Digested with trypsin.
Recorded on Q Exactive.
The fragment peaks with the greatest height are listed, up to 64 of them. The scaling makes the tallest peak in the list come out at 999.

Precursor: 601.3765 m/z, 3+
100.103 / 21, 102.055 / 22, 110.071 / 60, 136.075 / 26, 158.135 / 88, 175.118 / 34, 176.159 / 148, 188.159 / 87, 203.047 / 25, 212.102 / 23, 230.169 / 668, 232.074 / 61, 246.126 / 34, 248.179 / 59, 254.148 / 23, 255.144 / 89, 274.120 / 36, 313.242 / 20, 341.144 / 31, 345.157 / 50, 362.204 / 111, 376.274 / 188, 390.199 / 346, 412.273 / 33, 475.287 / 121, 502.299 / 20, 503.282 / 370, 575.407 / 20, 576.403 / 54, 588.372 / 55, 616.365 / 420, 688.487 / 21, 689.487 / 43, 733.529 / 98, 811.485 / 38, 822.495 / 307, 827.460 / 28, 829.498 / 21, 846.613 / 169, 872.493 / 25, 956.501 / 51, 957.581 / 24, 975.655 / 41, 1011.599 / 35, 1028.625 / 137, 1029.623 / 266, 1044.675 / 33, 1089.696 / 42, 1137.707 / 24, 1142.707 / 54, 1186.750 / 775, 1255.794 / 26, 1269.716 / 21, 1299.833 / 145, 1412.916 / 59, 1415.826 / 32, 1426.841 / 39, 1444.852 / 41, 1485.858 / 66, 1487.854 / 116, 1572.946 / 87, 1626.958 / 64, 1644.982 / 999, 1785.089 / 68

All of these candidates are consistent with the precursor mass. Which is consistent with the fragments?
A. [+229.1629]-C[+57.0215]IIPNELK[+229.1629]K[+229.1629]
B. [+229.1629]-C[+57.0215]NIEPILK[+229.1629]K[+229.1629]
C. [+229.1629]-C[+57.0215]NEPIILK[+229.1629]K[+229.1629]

Option A, [+229.1629]-C[+57.0215]IIPNELK[+229.1629]K[+229.1629].

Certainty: 0.99
Fragment assignments: 102.06 E immonium; 212.10 PN internal; 230.17 intact tag; 341.14 PNE internal; 362.20 a1; 376.27 y1; 390.20 b1; 475.29 a2; 503.28 b2; 588.37 a3; 616.37 b3; 733.53 y2; 811.49 PNELK[+229.1629] internal; 827.46 b5; 846.61 y3; 956.50 b6; 975.66 y4; 1089.70 y5; 1186.75 y6; 1299.83 y7; 1412.92 y8; 1426.84 b8